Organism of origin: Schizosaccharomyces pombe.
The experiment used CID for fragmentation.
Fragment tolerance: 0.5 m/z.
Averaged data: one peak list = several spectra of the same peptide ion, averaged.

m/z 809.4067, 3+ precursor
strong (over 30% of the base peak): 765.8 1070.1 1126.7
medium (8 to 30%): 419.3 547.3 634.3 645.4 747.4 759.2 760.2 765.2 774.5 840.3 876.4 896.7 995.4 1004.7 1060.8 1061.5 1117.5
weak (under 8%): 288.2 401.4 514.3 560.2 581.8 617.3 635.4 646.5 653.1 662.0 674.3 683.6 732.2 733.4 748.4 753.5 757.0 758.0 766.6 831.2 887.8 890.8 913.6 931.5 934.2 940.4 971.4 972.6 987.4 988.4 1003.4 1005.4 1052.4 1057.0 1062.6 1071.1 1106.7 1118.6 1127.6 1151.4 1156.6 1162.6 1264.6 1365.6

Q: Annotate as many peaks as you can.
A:
| m/z | ion |
|---|---|
| 288.2 | y2 |
| 419.3 | y3 |
| 547.3 | y4 |
| 634.3 | y5 |
| 747.4 | y6 |
| 1061.5 | y9 |
| 1162.6 | y10 |
| 581.8 | y10++ |
| 1057.0 | y19++ |
| 1106.7 | y20++ |
| 560.2 | b5 |
| 732.2 | b7 |
| 1151.4 | b11 |
| 1264.6 | b12 |
| 1365.6 | b13 |
| 840.3 | b16++ |
| 940.4 | b18++ |
| 1004.7 | b19++ |
| 1070.1 | b20++ |
| 1126.7 | b21++ |
| 1005.4 | b10-H2O |
| 674.3 | b13-H2O++ |
| 931.5 | b18-H2O++ |
| 1117.5 | b21-H2O++ |
| 876.4 | y7 or b9 |
| 896.7 | y16-H2O++ or b17++ |
| 995.4 | b19-H2O++ or a10 |
| 635.4 | y5 13C |
| 748.4 | y6 13C |
| 1062.6 | y9 13C |

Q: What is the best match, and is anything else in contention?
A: TIVM[Oxidation]VGDGSFQLTGQEISQMIR
Posterior probability: 99%
Alternatives: none close